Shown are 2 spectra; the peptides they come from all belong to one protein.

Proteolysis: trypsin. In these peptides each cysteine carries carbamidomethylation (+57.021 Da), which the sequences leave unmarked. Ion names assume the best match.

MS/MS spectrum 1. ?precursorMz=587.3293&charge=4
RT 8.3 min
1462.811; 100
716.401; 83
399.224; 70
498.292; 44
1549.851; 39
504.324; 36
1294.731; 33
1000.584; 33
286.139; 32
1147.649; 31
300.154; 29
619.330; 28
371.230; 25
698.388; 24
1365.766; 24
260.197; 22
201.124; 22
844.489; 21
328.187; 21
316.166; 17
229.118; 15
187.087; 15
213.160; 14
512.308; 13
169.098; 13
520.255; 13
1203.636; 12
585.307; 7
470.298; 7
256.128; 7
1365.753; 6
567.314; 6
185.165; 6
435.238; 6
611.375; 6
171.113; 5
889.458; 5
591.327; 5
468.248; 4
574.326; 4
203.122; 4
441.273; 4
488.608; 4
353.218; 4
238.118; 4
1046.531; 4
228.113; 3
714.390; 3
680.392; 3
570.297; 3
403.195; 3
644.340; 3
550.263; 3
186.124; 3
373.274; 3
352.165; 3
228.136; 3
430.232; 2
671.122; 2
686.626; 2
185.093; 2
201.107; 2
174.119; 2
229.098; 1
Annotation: 169.098 [internal PA], 171.113 [b2], 185.093 [internal SP], 185.165 [internal LV-28], 201.124 [internal DL-28], 213.160 [internal LV], 229.118 [internal DL], 238.118 [internal SPA-18], 256.128 [internal SPA], 260.197 [y2], 286.139 [b3], 300.154 [internal ADL], 316.166 [internal PAF], 328.187 [internal DLV], 352.165 [internal FFG], 371.230 [a4], 399.224 [b4], 403.195 [internal SPAF], 441.273 [internal DLVL], 470.298 [a5], 498.292 [b5], 504.324 [y4], 520.255 [internal PAFFG], 570.297 [internal PN[Deamidated]MII], 574.326 [y10^2+], 611.375 [b6], 716.401 [y6], 844.489 [y7], 1000.584 [y9], 1147.649 [y10], 1294.731 [y11], 1365.766 [y12], 1462.811 [y13], 1549.851 [y14]
Best match: VADLVLWSPAFFGVKPN[Deamidated]MIIK
Certainty: 98%

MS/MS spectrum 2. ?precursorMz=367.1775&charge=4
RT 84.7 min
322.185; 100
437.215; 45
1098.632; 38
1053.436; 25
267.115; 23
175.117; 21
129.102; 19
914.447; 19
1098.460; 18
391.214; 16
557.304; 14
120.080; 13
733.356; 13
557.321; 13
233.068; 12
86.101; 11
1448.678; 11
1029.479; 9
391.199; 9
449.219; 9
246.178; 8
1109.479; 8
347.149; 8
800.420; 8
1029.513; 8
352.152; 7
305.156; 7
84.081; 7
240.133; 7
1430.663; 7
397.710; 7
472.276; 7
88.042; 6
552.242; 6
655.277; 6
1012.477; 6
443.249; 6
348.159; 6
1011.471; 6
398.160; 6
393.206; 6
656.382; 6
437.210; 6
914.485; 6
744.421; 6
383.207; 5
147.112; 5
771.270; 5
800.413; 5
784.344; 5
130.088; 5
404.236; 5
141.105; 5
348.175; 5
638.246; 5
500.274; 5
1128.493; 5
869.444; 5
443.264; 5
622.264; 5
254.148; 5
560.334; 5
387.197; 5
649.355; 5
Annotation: 84.081 [immonium K-17], 120.080 [immonium F], 175.117 [y1], 305.156 [y2-17], 322.185 [y2], 437.215 [y3], 449.219 [b8-17^2+], 472.276 [a4], 500.274 [b4], 552.242 [y4], 800.413 [b7], 914.447 [b8], 1011.471 [b9-18], 1012.477 [b9-17], 1029.479 [b9]
Best match: LKEEKGDNDN[Deamidated]FR
Certainty: 99%

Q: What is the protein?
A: Urease subunit beta (ureB, P69996, Helicobacter pylori).

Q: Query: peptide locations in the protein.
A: LKEEKGDNDNFR (390-401), VADLVLWSPAFFGVKPNMIIK (431-451).

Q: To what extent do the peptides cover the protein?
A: That is 33 of 569 residues, so 6%.